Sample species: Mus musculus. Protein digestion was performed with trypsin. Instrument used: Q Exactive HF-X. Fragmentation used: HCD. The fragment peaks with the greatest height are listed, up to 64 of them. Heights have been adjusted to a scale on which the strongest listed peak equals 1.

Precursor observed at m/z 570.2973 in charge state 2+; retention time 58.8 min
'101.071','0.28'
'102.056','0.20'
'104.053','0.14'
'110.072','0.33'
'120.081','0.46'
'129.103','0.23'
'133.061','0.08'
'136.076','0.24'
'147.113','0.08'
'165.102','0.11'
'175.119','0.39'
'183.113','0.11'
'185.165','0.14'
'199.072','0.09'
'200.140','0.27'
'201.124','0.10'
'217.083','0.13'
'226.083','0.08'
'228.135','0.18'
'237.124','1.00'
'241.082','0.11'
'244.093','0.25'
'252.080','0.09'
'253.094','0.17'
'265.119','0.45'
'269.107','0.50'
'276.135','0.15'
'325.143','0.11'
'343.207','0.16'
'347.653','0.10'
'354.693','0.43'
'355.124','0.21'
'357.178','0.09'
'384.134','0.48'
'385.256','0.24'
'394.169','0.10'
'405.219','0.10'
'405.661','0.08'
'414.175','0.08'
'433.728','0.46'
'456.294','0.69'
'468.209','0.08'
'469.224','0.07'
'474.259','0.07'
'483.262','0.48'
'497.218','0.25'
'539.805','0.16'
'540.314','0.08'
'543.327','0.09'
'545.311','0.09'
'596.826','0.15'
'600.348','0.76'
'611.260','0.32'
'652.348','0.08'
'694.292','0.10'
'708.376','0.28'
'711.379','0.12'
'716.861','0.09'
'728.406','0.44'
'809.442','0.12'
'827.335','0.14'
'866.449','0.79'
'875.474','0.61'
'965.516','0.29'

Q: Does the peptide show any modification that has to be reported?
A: None to report.

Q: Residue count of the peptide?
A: 10 amino acid residues.

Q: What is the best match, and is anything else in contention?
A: TYFQGSLPAR (confident)

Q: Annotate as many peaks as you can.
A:
a2	237.124
y6	600.348
y4	456.294
y8	875.474
F immonium	120.081
b2	265.119
y7	728.406
y1	175.119
Q immonium	101.071
Y immonium	136.076
y3	343.207
y7-NH3	711.379
y5	543.327
Probable second peptide in the scan: MHDLNTDQENLVGTHDAPIR (4+, m/z 569.77): b2 269.107, b3 384.134, y3 385.256, b4 497.218, b5 611.260, y6 708.376, b7 827.335, y8 866.449, y9 965.516